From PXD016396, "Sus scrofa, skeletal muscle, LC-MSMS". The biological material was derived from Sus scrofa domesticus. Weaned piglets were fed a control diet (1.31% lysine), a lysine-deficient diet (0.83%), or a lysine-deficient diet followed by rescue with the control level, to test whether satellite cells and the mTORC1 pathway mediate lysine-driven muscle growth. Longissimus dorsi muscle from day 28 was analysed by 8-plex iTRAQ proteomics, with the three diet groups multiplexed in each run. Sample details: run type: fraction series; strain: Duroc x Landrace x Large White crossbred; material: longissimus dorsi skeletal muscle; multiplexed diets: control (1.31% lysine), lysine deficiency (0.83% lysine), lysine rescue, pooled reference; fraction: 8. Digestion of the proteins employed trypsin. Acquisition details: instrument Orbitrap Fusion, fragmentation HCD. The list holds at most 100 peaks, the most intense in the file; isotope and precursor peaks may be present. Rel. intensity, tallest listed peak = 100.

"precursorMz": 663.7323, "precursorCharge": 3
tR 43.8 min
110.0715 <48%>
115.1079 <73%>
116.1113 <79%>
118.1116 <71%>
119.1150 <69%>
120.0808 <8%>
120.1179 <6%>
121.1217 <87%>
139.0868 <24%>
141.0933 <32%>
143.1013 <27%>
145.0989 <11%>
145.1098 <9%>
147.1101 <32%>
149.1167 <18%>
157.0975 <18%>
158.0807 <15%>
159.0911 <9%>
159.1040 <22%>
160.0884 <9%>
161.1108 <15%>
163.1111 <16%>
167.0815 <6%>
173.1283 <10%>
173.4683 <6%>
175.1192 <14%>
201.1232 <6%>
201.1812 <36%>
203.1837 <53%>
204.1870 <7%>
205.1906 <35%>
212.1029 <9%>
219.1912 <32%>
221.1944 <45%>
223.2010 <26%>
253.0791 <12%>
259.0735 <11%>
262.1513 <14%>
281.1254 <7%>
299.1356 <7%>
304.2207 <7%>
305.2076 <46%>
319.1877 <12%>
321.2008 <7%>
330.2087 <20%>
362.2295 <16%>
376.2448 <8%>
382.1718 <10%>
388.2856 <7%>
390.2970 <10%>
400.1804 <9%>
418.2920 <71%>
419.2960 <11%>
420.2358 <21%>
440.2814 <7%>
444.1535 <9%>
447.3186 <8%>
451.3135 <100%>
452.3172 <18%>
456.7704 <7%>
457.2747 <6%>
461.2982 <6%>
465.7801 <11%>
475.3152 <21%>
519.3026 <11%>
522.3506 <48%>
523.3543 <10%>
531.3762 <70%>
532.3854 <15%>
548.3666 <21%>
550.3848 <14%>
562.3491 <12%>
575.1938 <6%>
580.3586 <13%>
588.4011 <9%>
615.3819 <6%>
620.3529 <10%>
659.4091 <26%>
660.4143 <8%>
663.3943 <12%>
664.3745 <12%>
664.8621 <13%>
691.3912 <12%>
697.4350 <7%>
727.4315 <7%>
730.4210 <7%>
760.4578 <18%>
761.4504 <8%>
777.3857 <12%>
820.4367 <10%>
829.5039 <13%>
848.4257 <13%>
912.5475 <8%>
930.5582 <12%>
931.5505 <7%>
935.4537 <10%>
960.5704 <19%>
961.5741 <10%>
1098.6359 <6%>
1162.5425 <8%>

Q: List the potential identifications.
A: (itraq8)-ILPSNTVSLTHAK(itraq8)
Confidence: high, 99%

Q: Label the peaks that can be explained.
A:
m/z 110.07: immonium H
m/z 115.11: tag reporter
m/z 116.11: tag reporter
m/z 118.11: tag reporter
m/z 119.12: tag reporter
m/z 120.12: tag reporter
m/z 121.12: tag reporter
m/z 305.21: cleaved tag
m/z 330.21: y3++
m/z 390.30: a1+
m/z 400.18: int. PSNT
m/z 418.29: b1+
m/z 419.30: b1+ 13C
m/z 451.31: y1+
m/z 452.32: y1+ 13C
m/z 522.35: y2+
m/z 523.35: y2+ 13C
m/z 531.38: b2+
m/z 659.41: y3+
m/z 660.41: y3+ 13C
m/z 760.46: y4+
m/z 829.50: b5+
m/z 912.55: b6-H2O+
m/z 930.56: b6+
m/z 960.57: y6+
m/z 961.57: y6+ 13C
m/z 1098.64: b8-H2O+

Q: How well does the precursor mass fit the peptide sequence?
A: The error is -6.5 ppm relative to the theoretical m/z of 663.7366.

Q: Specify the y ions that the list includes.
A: y1, y2, y3, y4 and y6.

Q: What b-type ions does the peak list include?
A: b1, b2, b5 and b6.